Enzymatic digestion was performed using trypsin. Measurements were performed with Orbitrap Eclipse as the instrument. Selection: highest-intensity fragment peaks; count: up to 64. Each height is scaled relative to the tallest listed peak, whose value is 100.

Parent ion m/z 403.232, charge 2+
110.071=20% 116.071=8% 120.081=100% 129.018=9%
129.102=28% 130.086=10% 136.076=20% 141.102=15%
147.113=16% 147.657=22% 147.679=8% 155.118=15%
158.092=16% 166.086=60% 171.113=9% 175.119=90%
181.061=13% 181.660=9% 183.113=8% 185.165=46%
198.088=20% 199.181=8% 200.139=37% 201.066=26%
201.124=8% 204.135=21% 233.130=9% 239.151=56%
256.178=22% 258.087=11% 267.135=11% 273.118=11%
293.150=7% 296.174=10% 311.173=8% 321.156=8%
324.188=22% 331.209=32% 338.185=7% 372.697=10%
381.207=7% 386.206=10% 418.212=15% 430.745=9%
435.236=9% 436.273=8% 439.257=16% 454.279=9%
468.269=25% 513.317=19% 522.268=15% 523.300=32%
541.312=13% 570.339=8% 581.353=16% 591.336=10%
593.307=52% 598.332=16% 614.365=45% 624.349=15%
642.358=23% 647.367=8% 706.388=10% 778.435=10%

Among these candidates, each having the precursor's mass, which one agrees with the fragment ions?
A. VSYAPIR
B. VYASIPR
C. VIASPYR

Selected: C, VIASPYR.

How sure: almost certain
Marked peaks:
ion	m/z
y1	175.12
y5	593.31
a2	185.17
Imm-Y	136.08
y1-NH3	158.09
y3-NH3	418.21
y4	522.27
y6	706.39
y3	435.24
y2-NH3	321.16
y2	338.19